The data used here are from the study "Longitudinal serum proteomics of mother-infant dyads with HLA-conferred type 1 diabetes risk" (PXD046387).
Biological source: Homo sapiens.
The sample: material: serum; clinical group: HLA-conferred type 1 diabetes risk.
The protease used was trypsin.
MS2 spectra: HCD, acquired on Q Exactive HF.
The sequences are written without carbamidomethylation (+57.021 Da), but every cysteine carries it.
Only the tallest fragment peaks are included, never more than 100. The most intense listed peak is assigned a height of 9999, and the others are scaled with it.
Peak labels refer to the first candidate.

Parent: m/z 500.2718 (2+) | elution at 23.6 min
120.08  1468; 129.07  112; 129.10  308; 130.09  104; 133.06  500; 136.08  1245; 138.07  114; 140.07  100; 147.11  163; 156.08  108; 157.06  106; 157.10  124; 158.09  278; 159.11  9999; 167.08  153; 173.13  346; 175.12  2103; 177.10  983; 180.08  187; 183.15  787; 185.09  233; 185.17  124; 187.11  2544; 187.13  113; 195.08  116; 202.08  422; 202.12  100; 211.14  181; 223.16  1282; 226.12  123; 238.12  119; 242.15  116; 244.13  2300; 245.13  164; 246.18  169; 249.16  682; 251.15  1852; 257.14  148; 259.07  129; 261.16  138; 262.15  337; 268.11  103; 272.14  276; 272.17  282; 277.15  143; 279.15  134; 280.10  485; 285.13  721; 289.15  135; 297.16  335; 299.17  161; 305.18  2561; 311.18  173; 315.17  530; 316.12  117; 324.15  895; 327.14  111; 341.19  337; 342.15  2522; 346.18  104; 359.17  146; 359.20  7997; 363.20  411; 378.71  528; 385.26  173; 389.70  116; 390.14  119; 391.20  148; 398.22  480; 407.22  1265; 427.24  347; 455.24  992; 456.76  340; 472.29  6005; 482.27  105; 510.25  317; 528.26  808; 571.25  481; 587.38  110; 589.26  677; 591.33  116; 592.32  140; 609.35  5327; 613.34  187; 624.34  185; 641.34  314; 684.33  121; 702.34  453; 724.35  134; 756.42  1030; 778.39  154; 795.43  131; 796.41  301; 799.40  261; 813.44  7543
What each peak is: 120.08 [Imm-F]; 129.10 [VG-CO internal]; 157.10 [VG internal]; 158.09 [y1-NH3]; 159.11 [a2]; 167.08 [PS-H2O internal]; 175.12 [y1]; 183.15 [LP-CO internal]; 185.09 [PS internal]; 187.11 [b2]; 211.14 [LP internal]; 223.16 [HL-CO internal]; 226.12 [b3-H2O]; 244.13 [b3]; 245.13 [y2-NH3]; 251.15 [HL internal]; 257.14 [FH-CO internal]; 262.15 [y2]; 285.13 [FH internal]; 305.18 [y5++]; 341.19 [y3-H2O]; 359.20 [y3]; 363.20 [a4]; 378.71 [y6++]; 391.20 [b4]; 398.22 [y7-H2O++]; 407.22 [y7++]; 455.24 [GFHL internal]; 456.76 [y8++]; 472.29 [y4]; 510.25 [b5-H2O]; 528.26 [b5]; 591.33 [y5-H2O]; 592.32 [y5-NH3]; 609.35 [y5]; 613.34 [a6]; 641.34 [b6]; 756.42 [y6]; 795.43 [y7-H2O]; 796.41 [y7-NH3]; 813.44 [y7]
Best hit: SVGFHLPSR - secure
Modifications: none
Calculated monoisotopic mass: 998.5298 Da
Error: -0.7 ppm
Bonds covered: 8 of 8
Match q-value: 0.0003
Protein: Apolipoprotein B-100 (APOB, P04114)
Location: 1325-1333
Organism: Homo sapiens